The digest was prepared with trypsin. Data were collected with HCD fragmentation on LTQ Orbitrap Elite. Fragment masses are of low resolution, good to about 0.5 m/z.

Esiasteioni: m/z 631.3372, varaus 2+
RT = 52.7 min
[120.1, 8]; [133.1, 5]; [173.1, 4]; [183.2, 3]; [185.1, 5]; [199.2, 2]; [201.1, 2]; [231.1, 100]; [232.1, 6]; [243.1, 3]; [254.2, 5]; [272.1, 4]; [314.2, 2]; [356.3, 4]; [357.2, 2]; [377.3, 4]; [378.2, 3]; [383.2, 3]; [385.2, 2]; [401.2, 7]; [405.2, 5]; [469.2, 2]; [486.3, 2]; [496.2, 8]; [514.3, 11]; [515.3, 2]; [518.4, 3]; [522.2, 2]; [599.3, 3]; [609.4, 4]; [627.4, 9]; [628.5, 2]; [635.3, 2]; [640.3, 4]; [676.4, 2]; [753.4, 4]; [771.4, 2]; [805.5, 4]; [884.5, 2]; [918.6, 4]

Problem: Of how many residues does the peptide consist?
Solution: Residues: 12.

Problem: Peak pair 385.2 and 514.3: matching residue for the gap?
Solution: The difference is 129.1, which corresponds to glutamate (E), residue mass 129.0.

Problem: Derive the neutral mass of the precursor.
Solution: A neutral mass of 1260.660 Da follows from (m/z − 1.00728) × 2.

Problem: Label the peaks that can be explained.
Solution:
231.1	y2 +PD
378.2	y3 +F
522.2	y5 +SG
635.3	y6 +I
201.1	b2 +IS
272.1	b3 +A
385.2	b4 +L
514.3	b5 +E
627.4	b6 +I
884.5	b9 +ISG
183.2	b2-H2O
254.2	b3-H2O
496.2	b5-H2O
609.4	b6-H2O
173.1	a2
486.3	a5
120.1	imm F
515.3	b5 isotope
628.5	b6 isotope

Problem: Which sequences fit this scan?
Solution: ISALEIISGFPD - secure, 99%

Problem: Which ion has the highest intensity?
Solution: Identity of m/z 231.1: y2 - the last 2 residues (PD), charge 1+.

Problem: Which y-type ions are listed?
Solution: y2, y3, y5 and y6.